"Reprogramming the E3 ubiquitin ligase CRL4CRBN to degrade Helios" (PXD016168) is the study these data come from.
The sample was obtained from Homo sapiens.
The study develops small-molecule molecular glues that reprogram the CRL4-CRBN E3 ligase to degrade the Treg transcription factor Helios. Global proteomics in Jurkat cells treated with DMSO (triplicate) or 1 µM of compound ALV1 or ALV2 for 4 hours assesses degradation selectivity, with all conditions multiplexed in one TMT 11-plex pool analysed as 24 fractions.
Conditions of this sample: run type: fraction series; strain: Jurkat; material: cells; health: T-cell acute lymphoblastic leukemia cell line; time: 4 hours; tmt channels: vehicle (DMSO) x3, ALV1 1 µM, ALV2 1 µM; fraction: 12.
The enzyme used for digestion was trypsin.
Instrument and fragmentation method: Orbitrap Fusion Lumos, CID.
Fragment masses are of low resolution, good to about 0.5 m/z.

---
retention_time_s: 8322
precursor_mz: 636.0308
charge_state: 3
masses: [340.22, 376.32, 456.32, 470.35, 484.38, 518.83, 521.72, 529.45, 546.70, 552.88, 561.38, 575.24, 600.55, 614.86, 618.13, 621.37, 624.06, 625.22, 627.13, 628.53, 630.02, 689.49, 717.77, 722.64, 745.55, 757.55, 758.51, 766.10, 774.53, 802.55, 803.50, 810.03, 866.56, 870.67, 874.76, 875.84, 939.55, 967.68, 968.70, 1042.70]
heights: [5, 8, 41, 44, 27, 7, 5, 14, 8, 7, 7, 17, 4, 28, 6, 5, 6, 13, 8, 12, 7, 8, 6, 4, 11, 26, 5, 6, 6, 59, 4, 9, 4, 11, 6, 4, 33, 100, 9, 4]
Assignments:
* 529.45 = y5
* 628.53 = y6
* 757.55 = y7
* 870.67 = y8
* 967.68 = y9
* 484.38 = y9^2
* 552.88 = y10^2
* 745.55 = b5
* 802.55 = b6
* 939.55 = b7
* 470.35 = b7^2
* 518.83 = b8^2
* 575.24 = b9^2
* 689.49 = b11^2
* 810.03 = b14^2
* 866.56 = b15^2
* 758.51 = y7 M+1
* 803.50 = b6 M+1
* 968.70 = y9 M+1
Proposed peptide: [TMT6plex]-LSPSMGHPLEVGLALR (almost certain)
PTMs: a TMT 6/10/11-plex tag on the N-terminus
Calculated mass: 1905.0709 Da
Precursor mass error: -0.2 ppm
Share of listed intensity explained: 69%
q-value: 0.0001
From protein: Mediator of RNA polymerase II transcription subunit 16 (MED16, Q9Y2X0)
Location: 457-472
Neutral mass: 1905.071 Da
Stretches of unproven order: L1-M5, G12-A14